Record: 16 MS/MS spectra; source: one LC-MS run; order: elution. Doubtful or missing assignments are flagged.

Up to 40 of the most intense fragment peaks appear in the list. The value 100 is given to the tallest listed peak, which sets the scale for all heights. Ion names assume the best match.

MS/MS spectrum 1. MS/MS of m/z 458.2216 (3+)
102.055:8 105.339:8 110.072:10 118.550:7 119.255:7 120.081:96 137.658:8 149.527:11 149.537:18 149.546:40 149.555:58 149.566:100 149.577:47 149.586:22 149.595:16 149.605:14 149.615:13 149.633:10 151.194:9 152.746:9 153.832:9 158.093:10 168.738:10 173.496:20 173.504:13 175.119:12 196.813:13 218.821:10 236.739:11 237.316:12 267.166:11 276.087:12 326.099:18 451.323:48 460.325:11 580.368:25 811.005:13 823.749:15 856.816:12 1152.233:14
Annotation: no ion series assigned
Leading candidate: no reliable match
Neutral mass: 1371.643 Da

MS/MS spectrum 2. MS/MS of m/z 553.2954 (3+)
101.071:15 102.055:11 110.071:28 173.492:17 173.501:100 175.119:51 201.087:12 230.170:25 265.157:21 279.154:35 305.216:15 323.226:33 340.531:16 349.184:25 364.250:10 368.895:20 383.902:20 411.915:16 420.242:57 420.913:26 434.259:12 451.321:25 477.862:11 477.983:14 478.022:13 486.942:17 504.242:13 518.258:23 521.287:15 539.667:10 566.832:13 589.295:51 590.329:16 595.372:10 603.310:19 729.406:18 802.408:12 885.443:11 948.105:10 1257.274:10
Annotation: no ion series assigned
Leading candidate: no confident match
Neutral mass: 1656.864 Da

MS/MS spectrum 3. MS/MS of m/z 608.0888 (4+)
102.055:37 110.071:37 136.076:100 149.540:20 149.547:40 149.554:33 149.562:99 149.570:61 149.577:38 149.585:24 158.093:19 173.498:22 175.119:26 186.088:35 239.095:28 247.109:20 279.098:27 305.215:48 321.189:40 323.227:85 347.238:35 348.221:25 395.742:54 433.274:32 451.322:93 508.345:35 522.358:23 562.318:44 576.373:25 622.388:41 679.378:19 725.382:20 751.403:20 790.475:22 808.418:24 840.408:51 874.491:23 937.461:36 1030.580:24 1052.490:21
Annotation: no ion series assigned
Leading candidate: no reliable match
Neutral mass: 2428.326 Da

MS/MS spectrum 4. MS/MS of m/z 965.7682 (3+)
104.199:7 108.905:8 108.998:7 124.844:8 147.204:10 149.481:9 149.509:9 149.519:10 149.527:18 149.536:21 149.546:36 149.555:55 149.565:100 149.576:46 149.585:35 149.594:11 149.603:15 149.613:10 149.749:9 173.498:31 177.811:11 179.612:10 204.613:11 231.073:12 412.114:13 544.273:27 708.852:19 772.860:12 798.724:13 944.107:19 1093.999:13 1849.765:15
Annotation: no ion series assigned
Leading candidate: no reliable match
Neutral mass: 2894.283 Da

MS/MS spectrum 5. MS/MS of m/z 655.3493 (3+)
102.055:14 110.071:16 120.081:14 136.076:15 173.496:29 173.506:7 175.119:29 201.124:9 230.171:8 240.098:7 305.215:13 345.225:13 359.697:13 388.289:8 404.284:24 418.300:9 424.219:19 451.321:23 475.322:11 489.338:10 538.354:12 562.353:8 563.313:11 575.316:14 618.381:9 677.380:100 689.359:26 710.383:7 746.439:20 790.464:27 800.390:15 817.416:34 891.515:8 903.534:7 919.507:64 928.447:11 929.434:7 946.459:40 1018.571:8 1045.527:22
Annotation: immonium E 102.055, y(1) 175.119, cleaved tag 305.215, y(3) 345.225, b(1) 404.284, b(2) 475.322, b(3) 562.353, y(5) 575.316, b(4) 677.380, y(6) 689.359, b(5) 790.464, y(7)-NH3 800.390, y(7) 817.416, a(6) 891.515, b(6) 919.507, y(8)-H2O 928.447, y(8)-NH3 929.434, y(8) 946.459, b(7) 1018.571, y(9) 1045.527
Leading candidate: [TMTpro]-VASDLEVEQNTEAVR - very strong
Explained intensity: 66%
Neutral mass: 1963.026 Da

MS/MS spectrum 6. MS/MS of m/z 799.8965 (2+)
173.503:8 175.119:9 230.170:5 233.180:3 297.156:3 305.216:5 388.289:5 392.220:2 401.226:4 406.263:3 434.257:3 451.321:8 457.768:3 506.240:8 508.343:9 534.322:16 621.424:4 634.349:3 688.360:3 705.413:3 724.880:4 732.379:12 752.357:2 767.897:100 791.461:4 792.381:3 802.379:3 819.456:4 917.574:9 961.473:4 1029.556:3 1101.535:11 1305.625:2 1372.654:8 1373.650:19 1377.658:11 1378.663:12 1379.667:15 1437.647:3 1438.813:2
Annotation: y(1) 175.119, cleaved tag 305.216, a(1) 406.263, b(1) 434.257, y(4) 506.240, b(4)-CH4SO 688.360, b(4) 752.357, p-CH4SO(2+) 767.897, y(8) 961.473, b(7)-CH4SO 1029.556, y(10)-CH4SO 1101.535
Leading candidate: [TMTpro]-EGM[Oxidation]NIVEAMER - strong
Explained intensity: 45%
Neutral mass: 1597.778 Da

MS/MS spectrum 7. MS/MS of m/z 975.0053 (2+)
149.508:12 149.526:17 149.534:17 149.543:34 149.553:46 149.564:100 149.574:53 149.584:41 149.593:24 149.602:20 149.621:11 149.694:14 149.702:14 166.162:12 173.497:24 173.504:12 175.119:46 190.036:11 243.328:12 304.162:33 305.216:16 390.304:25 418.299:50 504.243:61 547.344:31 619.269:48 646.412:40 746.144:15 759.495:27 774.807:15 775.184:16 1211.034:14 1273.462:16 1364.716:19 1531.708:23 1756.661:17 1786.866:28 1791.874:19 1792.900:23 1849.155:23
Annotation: no ion series assigned
Leading candidate: not identified
Neutral mass: 1947.996 Da

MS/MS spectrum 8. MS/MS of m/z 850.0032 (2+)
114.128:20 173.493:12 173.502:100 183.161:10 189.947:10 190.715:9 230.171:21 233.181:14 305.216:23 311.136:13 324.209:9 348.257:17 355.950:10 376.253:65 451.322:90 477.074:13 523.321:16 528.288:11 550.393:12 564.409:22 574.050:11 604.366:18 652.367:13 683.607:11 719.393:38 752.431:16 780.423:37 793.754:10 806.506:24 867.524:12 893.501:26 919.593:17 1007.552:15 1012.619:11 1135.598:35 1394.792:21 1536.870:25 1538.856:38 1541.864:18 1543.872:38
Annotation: cleaved tag 305.216, a(1) 348.257, b(1) 376.253, y(1) 451.322, y(2) 564.409, y(4) 806.506, b(5) 893.501, b(6) 1007.552, b(7) 1135.598
Leading candidate: [TMTpro]-AQLEFNQIK[TMTpro] - weak
Neutral mass: 1697.992 Da

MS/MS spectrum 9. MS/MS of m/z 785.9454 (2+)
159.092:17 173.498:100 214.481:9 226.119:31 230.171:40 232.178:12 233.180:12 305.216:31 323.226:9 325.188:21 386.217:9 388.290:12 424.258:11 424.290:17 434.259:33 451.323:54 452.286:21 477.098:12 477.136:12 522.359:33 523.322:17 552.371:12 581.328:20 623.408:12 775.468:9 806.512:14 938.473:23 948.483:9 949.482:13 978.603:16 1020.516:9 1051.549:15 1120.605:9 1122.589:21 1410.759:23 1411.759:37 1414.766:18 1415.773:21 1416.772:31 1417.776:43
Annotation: cleaved tag 305.216, a(1) 424.290, y(1) 451.323, b(1) 452.286, b(2) 523.322, y(2) 552.371, y(3) 623.408, b(5) 948.483
Leading candidate: [TMTpro]-FAFDYATK[TMTpro] - moderate
Neutral mass: 1569.876 Da

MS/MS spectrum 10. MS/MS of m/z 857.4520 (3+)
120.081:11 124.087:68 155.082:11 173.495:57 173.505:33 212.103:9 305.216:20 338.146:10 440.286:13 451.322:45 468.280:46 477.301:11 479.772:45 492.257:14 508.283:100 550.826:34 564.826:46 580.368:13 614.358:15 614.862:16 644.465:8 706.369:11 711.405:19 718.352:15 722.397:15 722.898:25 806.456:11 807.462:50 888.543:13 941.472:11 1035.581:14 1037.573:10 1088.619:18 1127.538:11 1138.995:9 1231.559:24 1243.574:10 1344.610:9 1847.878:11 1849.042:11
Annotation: no ion series assigned
Leading candidate: no peptide assigned
Neutral mass: 2569.334 Da
Some peaks fit a peptide that may have been co-isolated: [TMTpro]-ILLEDEAPGVPGETEPEPGYR, charge 3, m/z 858.11; its peaks: y(4) 492.257, b(3) 644.465, y(6) 718.352, b(7) 1088.619, y(11) 1231.559

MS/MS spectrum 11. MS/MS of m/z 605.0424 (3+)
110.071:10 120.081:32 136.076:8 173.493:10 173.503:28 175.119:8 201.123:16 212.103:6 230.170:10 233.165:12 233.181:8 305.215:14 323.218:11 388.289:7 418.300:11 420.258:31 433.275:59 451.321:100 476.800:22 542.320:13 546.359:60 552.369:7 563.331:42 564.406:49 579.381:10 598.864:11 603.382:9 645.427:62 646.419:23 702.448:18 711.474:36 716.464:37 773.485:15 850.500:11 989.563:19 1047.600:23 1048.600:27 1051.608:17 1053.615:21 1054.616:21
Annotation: no ion series assigned
Leading candidate: unknown
Neutral mass: 1812.105 Da

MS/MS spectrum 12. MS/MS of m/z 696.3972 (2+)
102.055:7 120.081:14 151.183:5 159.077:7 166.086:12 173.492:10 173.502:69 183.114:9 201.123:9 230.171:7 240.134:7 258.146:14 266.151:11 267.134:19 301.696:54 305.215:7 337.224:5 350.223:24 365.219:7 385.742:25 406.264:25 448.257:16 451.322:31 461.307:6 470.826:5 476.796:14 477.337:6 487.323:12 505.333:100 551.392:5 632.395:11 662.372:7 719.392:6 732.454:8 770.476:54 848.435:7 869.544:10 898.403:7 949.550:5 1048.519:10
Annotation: no ion series assigned
Leading candidate: unassigned
Neutral mass: 1390.780 Da

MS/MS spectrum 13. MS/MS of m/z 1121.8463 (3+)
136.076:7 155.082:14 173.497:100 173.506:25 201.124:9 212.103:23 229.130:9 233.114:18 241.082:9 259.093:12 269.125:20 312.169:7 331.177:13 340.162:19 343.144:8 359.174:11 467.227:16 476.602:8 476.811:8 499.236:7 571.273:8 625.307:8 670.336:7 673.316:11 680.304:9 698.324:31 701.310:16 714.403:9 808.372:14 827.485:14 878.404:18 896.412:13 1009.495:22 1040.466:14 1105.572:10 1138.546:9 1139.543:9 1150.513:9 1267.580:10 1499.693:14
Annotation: no ion series assigned
Leading candidate: no peptide assigned
Neutral mass: 3362.517 Da

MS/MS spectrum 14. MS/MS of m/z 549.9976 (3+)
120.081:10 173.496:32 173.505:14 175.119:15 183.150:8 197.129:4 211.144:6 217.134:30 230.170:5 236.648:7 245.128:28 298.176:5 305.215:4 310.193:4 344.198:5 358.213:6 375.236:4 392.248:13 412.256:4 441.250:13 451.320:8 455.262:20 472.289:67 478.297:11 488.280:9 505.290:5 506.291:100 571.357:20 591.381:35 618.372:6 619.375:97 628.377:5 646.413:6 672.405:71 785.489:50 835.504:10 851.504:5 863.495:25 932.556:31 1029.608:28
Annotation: y(1) 175.119, cleaved tag 305.215, b(1) 392.248, a(3) 478.297, b(3)-H2O 488.280, b(3) 506.291, a(4) 591.381, b(4) 619.375, y(8) 932.556, y(9) 1029.608
Leading candidate: [TMTpro]-SGGLPLVLSMLTR - weak
Neutral mass: 1646.971 Da

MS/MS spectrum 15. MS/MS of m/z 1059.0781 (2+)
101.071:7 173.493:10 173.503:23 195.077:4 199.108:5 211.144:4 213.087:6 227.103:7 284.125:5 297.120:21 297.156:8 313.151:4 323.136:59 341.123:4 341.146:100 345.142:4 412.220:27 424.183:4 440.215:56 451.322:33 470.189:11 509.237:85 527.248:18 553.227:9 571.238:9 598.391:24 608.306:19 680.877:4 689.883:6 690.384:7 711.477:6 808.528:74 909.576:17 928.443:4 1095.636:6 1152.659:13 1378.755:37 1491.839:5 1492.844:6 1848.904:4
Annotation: no ion series assigned
Leading candidate: unknown
Neutral mass: 2116.142 Da

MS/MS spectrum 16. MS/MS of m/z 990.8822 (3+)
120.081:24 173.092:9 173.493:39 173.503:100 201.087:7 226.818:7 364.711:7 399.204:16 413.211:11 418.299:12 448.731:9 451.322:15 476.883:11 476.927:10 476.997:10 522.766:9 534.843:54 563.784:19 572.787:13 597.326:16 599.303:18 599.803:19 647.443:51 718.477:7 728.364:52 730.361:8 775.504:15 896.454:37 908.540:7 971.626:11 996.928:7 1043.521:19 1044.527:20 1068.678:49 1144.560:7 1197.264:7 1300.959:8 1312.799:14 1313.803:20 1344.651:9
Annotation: no ion series assigned
Leading candidate: unidentified
Neutral mass: 2969.625 Da

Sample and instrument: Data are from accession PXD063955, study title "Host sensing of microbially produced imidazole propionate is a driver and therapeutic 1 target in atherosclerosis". Taxonomy: Mus musculus. Protease: trypsin. The instrument was Orbitrap Fusion, and the fragmentation method was HCD.